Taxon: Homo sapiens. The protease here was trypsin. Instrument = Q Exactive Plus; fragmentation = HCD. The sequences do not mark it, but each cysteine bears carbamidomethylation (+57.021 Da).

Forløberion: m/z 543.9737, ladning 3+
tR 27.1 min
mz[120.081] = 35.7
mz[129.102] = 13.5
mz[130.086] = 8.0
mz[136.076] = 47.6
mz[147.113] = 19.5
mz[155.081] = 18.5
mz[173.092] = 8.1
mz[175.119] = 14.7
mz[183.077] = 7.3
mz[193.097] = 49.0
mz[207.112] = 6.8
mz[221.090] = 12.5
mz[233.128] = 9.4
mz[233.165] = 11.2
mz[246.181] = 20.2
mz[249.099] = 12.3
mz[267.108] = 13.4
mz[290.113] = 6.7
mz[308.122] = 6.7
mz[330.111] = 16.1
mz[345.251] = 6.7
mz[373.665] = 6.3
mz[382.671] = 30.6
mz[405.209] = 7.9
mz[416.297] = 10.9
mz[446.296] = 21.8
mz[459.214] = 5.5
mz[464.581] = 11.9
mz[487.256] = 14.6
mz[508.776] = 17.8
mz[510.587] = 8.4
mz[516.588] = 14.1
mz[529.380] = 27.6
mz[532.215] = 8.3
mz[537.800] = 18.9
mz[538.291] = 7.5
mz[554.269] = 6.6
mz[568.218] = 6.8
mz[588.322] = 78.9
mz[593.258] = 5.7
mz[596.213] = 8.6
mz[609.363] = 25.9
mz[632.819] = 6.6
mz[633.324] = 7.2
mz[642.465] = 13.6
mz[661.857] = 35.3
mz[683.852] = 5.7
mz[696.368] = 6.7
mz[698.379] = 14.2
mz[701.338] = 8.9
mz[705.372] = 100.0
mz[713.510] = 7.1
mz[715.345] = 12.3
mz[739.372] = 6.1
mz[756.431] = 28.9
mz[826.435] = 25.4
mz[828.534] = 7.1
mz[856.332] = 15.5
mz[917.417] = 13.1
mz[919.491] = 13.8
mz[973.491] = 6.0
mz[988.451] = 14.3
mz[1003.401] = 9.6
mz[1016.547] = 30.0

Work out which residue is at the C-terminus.
K, lysine.

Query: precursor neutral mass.
Applying (m/z − 1.00728) × 3 yields 1628.899 Da.

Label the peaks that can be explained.
147.11 y1+ +K | 416.30 y3+ +LR | 529.38 y4+ +I | 642.47 y5+ +I | 713.51 y6+ +A | 828.53 y7+ +D | 554.27 b5+ | 701.34 b6+ +F | 917.42 b8+ +TD | 459.21 b8++ | 988.45 b9+ +A | 129.10 y1-H2O+ | 130.09 y1-NH3+ | 538.29 prec-NH3+++ | 120.08 Imm-F

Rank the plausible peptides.
GQRPDFTDAIILRK
ID confidence: very high

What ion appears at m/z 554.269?
Peak at m/z 554.269, assigned b5+: the first 5 residues (GQRPD), charge 1+.